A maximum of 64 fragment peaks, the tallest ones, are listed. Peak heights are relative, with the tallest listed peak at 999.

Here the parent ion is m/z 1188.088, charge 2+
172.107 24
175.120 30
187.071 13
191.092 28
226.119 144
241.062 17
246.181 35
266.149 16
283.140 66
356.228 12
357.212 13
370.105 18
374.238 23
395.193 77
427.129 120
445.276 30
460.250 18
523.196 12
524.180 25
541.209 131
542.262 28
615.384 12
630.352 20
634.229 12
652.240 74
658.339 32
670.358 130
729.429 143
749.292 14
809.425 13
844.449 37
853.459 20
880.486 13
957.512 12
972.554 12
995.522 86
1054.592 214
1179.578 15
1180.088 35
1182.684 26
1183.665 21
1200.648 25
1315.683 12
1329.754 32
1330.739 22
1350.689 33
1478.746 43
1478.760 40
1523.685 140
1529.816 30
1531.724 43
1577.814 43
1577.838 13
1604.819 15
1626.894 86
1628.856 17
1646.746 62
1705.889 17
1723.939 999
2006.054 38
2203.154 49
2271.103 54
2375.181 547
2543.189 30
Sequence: C[Pyro-carbamidomethyl]PEGPQPPAEFKPIDGGGLAQVK
Reliability: moderate
Measured neutral mass: 2374.161 Da
Labelled peaks: 187.07 [EG internal], 226.12 [PQ internal], 241.06 [b2], 246.18 [y2], 266.15 [PPA internal], 283.14 [GPQ internal], 356.23 [y3-H2O], 357.21 [y3-NH3], 370.11 [b3], 374.24 [y3], 395.19 [PPAE internal], 427.13 [b4], 445.28 [y4], 524.18 [b5], 542.26 [PPAEF internal], 615.38 [y6], 634.23 [b6-H2O], 652.24 [b6], 670.36 [PPAEFK internal], 729.43 [y8], 749.29 [b7], 844.45 [y9], 853.46 [y17-H2O^2], 1054.59 [y11], 1179.58 [prec-NH3^2], 1180.09 [prec-NH3^2 isotope], 1182.68 [y12], 1329.75 [y13], 1529.82 [y15], 1531.72 [b14], 1626.89 [y16], 1646.75 [b15], 1723.94 [y17], 2006.05 [y20], 2375.18 [prec]

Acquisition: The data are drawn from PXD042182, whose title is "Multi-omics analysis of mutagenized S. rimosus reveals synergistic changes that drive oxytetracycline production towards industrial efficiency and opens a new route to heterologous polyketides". This sample is of Streptomyces rimosus subsp. rimosus origin. Recorded for this sample: material: cells. The peptides come from proteins digested with trypsin. Data were collected on Q Exactive HF. Note that fragments of known charge are reported as if singly charged.